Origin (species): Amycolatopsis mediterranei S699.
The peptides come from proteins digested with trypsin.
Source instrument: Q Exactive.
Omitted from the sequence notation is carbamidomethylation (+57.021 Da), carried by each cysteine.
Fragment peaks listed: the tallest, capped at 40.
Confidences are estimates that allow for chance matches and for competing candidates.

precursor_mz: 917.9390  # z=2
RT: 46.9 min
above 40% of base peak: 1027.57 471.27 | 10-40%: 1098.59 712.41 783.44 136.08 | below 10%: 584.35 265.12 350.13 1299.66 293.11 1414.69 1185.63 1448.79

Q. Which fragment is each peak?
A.
471.27 y4
584.35 y5 +L
712.41 y7 +GA
783.44 y8 +A
1027.57 y10 +PF
1098.59 y11 +A
1185.63 y12 +S
1299.66 y14 +GG
1414.69 y15 +D
293.11 b2 +YE
350.13 b3 +G
265.12 a2
136.08 Imm-Y

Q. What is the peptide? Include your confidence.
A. YEGADGGSAPFAGALPAQR (prob. 99%)

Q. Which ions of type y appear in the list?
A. y4, y5, y7, y8, y10, y11, y12, y14 and y15.

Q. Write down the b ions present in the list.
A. b2 and b3.

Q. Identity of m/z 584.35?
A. The peak at m/z 584.35 comes from y5, that is, the last 5 residues (LPAQR), charge 1+.